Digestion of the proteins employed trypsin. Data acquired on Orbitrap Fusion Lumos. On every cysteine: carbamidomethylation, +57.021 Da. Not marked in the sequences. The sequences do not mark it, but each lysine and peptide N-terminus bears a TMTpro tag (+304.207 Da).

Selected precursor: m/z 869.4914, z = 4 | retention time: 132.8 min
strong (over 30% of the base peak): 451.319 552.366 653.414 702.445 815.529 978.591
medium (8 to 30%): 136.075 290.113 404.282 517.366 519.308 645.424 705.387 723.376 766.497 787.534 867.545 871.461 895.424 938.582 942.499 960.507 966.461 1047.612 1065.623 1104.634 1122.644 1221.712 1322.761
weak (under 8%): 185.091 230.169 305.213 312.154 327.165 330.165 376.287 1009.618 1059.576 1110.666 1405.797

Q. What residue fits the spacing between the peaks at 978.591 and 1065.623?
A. Spacing 87.032 -> serine (S), residue mass 87.032.

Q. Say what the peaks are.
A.
  451.319 y1+
  552.366 y2+
  653.414 y3+
  766.497 y4+
  867.545 y5+
  938.582 y6+
  1009.618 y7+
  1110.666 y8+
  404.282 b1+
  517.366 b2+
  645.424 b3+
  702.445 b4+
  815.529 b5+
  978.591 b6+
  1065.623 b7+
  1122.644 b8+
  1221.712 b9+
  1322.761 b10+
  1047.612 b7-H2O+
  1104.634 b8-H2O+
  1405.797 b11-H2O+
  376.287 a1+
  787.534 a5+
  312.154 internal-TVE-H2O
  330.165 internal-TVE
  136.075 imm. Y
  305.213 intact tag

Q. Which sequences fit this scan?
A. VIQGLYSGVTTVELDTLAAETAATLTTK, firm